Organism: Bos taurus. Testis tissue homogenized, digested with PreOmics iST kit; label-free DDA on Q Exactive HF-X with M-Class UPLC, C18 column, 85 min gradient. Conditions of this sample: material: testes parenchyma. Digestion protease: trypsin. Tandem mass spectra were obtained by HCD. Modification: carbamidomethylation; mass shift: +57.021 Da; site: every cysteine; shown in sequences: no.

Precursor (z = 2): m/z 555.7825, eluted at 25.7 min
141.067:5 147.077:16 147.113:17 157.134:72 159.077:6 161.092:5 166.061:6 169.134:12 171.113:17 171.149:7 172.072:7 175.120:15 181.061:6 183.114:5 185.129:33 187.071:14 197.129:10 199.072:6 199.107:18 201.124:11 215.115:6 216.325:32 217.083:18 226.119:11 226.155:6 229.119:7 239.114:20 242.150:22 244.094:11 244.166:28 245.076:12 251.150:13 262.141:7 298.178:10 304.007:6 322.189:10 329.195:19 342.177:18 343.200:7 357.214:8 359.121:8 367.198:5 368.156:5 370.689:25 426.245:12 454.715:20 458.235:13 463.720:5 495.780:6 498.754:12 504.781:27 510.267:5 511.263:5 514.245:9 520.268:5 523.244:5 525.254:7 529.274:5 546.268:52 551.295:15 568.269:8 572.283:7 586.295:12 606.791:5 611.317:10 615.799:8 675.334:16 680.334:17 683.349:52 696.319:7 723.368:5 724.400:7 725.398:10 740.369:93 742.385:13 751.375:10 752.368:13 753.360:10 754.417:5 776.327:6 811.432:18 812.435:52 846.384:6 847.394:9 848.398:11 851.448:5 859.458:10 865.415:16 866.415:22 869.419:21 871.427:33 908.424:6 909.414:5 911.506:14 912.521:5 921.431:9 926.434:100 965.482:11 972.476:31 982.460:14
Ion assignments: a(2) 157.134; y(1) 175.120; b(2) 185.129; int PGA 226.119; b(3) 242.150; int GEG 244.094; y(3) 329.195; y(7)^2 342.177; y(8)^2 370.689; y(10)-H2O^2 454.715; y(4) 458.235; y(10)^2 463.720; y(5)-H2O 511.263; y(11)^2 520.268; y(5) 529.274; y(6) 586.295; y(7) 683.349; y(8) 740.369; y(9) 869.419; y(10)-H2O 908.424; y(10)-NH3 909.414; y(10) 926.434
Hits:
#1 ALGEGPGAEGPR | 99%
Chemical formula: C46H75N15O17 | Calculated monoisotopic mass: 1109.5465 Da | Precursor error: +3.5 ppm | Matched intensity: 37% | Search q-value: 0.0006 | Precursor neutral mass: 1109.550 Da | Order not fixed by the main ion series: G10-P11